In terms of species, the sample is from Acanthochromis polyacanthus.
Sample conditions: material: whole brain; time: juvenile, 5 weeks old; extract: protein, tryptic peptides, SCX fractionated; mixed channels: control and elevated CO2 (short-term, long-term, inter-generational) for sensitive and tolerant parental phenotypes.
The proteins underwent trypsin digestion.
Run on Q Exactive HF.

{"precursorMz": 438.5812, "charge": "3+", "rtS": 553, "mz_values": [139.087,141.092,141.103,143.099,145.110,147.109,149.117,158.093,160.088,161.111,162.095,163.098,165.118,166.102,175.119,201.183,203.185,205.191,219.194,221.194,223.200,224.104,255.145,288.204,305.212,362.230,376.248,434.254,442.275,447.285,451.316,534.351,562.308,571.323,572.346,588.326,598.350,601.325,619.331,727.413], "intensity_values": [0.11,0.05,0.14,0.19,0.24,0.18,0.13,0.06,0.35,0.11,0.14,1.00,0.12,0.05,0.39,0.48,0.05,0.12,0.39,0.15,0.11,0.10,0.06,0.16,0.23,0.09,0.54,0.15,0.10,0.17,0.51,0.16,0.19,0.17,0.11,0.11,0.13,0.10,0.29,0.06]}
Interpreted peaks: whole tag = 305.212, b1 = 376.248, b2 = 447.285, y1 = 451.316, y2-CH4SO = 534.351, b3 = 562.308, y2 = 598.350, b4-H2O = 601.325, b4 = 619.331
Sequence: [+304.2054]-AADGPM[+15.9949]K[+304.2054]
Est. probability: 99%
Theoretical neutral mass: 1312.7270 Da
Precursor error: -4.0 ppm
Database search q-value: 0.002
Measured neutral mass: 1312.722 Da